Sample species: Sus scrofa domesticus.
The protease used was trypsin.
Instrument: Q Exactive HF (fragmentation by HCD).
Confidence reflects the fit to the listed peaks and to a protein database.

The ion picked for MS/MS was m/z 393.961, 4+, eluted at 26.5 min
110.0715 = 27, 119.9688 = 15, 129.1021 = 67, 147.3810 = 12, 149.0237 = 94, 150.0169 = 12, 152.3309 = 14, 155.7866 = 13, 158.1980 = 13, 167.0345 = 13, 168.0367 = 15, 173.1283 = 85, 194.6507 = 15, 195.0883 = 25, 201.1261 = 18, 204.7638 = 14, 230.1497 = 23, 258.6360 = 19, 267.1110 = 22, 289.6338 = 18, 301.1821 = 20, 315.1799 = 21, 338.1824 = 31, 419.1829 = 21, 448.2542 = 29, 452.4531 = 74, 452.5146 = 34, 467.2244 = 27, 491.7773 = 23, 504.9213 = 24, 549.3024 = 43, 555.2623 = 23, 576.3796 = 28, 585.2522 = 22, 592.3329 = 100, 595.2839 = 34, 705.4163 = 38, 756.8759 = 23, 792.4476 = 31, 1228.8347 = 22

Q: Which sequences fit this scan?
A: SIHEQVSSISETKK
ID confidence: very strong
Lower-ranked matches: none close

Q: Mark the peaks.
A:
592.3329	y5
705.4163	y6
792.4476	y7
201.1261	b2
338.1824	b3
467.2244	b4
595.2839	b5
129.1021	y1-18
289.6338	b5-17^2
173.1283	a2
110.0715	imm H

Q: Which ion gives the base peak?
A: The signal at m/z 592.3329 is annotated y5: the last 5 residues (SETKK), charge 1+.

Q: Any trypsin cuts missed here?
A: The sequence shows 1: after K13.

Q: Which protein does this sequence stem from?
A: Titin (A0A480SN35), residues 27590 to 27603; the same sequence is also encoded elsewhere (other genes: 18).